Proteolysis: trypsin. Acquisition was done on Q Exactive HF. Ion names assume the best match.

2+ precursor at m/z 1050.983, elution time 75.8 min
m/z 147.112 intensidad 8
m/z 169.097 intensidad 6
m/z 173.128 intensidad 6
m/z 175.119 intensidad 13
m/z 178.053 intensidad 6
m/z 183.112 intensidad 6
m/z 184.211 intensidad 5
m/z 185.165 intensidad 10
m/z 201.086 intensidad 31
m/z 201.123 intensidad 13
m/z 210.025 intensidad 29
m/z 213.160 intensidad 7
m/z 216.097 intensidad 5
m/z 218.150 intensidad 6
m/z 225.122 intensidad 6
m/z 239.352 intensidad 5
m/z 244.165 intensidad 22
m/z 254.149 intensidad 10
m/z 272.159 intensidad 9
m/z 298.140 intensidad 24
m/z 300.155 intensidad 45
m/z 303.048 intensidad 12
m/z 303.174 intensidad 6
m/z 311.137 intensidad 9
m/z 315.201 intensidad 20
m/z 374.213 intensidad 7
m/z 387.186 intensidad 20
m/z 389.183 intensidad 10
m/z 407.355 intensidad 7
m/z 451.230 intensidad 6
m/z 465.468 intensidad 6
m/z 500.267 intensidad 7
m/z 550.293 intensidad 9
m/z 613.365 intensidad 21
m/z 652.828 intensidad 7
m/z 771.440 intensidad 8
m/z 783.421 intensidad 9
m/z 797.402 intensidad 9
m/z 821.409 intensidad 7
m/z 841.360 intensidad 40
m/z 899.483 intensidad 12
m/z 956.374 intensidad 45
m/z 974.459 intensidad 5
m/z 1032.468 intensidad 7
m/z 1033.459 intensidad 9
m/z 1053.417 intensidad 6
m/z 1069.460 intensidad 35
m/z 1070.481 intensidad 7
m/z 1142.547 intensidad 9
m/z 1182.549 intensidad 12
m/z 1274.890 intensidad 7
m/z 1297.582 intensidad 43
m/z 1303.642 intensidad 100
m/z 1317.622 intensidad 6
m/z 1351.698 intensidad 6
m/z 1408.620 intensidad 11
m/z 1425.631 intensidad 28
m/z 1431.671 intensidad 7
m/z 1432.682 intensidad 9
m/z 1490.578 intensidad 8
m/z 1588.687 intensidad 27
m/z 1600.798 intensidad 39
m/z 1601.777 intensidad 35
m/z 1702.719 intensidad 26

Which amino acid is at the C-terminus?
Arginine, R.

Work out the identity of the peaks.
175.12: y1, 303.17: y3, 374.21: y4, 841.36: y8, 956.37: y9, 1069.46: y10, 1182.55: y11, 1297.58: y12, 1425.63: y13, 1588.69: y14, 1702.72: y15, 201.09: b2, 300.16: b3, 1408.62: y13-NH3, 272.16: a3

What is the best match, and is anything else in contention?
AEVVNYQDLLDC(+57.02)GSYAGAR
P(correct): 0.99